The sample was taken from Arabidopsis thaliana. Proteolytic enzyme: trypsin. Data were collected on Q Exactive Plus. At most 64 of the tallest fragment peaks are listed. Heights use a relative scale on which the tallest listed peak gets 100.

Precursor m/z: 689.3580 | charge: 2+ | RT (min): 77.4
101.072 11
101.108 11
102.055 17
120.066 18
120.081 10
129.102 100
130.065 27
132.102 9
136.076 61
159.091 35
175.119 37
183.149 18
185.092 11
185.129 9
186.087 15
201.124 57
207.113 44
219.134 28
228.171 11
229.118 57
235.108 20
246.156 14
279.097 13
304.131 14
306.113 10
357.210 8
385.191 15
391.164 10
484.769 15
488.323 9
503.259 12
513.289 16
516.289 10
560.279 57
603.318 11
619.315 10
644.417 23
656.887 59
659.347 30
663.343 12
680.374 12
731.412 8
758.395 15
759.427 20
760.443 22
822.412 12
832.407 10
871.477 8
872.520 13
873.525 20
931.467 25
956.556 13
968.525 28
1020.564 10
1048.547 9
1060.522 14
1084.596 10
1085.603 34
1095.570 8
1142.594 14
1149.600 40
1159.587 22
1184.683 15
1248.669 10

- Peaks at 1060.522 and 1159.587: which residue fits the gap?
  The difference is 99.065, which corresponds to valine (V), residue mass 99.068.

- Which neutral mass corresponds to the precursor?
  The expression (m/z − 1.00728) × 2 evaluates to 1376.701 Da.

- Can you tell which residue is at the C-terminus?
  Threonine [T].

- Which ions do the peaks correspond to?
  120.066 (y1 +T) | 219.134 (y2 +V) | 603.318 (y6) | 731.412 (y7 +K) | 1048.547 (y10 +GM[+15.9949]I) | 1149.600 (y11 +T) | 229.118 (b2 +VE) | 1060.522 (b10) | 1159.587 (b11 +V) | 102.055 (y1-H2O) | 1085.603 (y11-CH4SO) | 201.124 (a2) | 306.113 (int. TGM[+15.9949]) | 385.191 (int. PGMV) | 101.108 (immonium K)

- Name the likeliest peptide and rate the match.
  1) VETGM[+15.9949]IKPGMVVT - 98%

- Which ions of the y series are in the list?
  y1, y2, y6, y7, y10 and y11.

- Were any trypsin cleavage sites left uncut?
  No missed sites.